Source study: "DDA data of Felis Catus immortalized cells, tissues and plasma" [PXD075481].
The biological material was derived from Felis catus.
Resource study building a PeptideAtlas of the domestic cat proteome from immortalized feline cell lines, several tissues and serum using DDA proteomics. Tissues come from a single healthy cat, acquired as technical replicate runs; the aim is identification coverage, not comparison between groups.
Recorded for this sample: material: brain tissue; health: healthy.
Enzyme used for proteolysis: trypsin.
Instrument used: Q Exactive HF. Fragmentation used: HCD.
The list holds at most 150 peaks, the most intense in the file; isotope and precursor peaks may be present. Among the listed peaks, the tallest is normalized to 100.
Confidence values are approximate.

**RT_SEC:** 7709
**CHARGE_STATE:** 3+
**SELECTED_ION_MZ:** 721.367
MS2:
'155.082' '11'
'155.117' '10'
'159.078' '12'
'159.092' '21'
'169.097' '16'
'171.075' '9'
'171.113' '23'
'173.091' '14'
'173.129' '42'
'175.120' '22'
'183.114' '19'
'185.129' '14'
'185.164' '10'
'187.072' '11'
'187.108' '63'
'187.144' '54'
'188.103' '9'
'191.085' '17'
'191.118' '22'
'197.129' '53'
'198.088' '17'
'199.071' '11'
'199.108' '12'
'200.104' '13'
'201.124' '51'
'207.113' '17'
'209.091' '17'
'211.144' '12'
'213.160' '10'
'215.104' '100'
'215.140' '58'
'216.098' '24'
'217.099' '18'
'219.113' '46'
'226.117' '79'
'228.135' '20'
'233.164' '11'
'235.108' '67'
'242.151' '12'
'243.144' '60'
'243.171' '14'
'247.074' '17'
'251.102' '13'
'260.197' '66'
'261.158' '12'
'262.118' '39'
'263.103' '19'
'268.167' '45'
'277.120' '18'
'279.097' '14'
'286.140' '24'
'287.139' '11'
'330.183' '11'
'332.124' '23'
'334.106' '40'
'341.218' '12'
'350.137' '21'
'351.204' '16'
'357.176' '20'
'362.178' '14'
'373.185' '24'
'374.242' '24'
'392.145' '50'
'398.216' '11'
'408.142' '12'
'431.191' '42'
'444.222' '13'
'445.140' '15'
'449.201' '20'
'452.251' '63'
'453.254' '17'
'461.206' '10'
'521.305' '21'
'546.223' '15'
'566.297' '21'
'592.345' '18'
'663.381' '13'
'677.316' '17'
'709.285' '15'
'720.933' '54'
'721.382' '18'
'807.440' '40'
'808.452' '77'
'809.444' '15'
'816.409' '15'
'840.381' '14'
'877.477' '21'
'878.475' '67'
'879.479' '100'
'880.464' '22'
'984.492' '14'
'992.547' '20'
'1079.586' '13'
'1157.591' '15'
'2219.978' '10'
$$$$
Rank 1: ITAFEDYVQSMDVAAFNKI 99%
Chemical formula: C98H148N22O31S | Calculated mass: 2161.0402 Da | Matched intensity: 17% | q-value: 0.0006 | Protein match: Elongation factor 1-beta (EEF1B2, A0ABI7ZC41) | Residues: 207-225 | Precursor neutral mass: 2161.079 Da | Stretches of unproven order: I1-T2, A3-D6, V8-M11, D12-V13, K18-I19
Peak annotations: [(260.197, "y2 +KI"), (374.242, "y3 +N"), (521.305, "y4 +F"), (261.158, "y4++"), (592.345, "y5 +A"), (663.381, "y6 +A"), (877.477, "y8 +DV"), (215.140, "b2 +IT"), (677.316, "b6"), (840.381, "b7 +Y"), (243.171, "y2-NH3"), (197.129, "b2-H2O"), (268.167, "b3-H2O"), (187.144, "a2")]
Probable second peptide in the scan: VDFSLAGALNTGFK, 2+, precursor 720.38. Ions: b2 215.104, y3 351.204, b4 449.201, y4 452.251, y5 566.297, y8 807.440, y9 878.475